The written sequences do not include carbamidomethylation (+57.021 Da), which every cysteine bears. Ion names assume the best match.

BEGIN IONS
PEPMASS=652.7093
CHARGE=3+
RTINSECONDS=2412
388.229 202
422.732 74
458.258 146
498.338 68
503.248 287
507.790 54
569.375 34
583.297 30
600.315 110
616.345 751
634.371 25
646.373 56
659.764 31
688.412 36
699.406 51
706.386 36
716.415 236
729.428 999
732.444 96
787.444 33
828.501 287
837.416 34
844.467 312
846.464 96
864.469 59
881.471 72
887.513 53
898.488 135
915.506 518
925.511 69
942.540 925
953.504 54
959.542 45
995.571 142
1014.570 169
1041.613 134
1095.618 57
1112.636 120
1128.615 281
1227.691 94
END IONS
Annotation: 388.229: y3 +NVR; 503.248: y4 +D; 616.345: y5 +L; 729.428: y6 +L; 828.501: y7 +V; 942.540: y8 +N; 1041.613: y9 +V; 1112.636: y10 +A; 716.415: b6; 844.467: b7 +Q; 422.732: b7^2; 915.506: b8 +A; 458.258: b8^2; 1014.570: b9 +V; 507.790: b9^2; 1128.615: b10 +N; 1227.691: b11 +V; 925.511: y8-17; 1095.618: y10-17; 600.315: b5-17; 898.488: b8-17; 688.412: a6; 887.513: a8
Proposed peptides:
- KFNLNVQAVNVLLDNVR | high
Chemical formula: C87H146N26O25
Observed mass: 1955.106 Da
Order taken from the database: K1-V6, N15-R17

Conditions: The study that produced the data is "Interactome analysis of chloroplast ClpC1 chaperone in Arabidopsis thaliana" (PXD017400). Organism: Arabidopsis thaliana. Proteins were cut into peptides with trypsin. The instrument used was Q Exactive.